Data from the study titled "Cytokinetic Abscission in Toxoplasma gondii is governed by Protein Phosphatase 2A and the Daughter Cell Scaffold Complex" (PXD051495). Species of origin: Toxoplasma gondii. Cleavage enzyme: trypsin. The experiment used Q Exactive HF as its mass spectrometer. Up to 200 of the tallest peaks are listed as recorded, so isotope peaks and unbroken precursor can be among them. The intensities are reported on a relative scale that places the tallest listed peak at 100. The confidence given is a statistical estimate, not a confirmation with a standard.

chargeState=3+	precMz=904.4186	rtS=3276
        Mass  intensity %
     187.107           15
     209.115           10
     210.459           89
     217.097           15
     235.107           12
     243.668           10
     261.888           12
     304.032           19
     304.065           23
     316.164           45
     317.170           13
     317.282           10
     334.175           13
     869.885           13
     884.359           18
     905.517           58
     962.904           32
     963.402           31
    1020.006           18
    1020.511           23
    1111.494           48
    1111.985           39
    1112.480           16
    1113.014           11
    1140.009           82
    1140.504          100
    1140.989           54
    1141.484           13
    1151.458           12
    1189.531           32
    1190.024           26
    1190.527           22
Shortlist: {"FSVVGPSLGEEYEREEEGGEQAGGAK": "60%"}
What each peak is:
- 187.107: int(SV)
- 217.097: b_2-H2O
- 235.107: b_2
- 316.164: b_3-H2O
- 317.170: b_3-H2O M+1
- 334.175: b_3
- 869.885: y_16 2+
- 962.904: y_18 2+
- 963.402: y_18 2+ M+1
- 1111.494: y_21 2+
- 1140.009: y_22 2+
- 1140.504: y_22 2+ M+1
- 1189.531: y_23 2+
- 1190.024: y_23 2+ M+1
- 1190.527: y_23 2+ M+2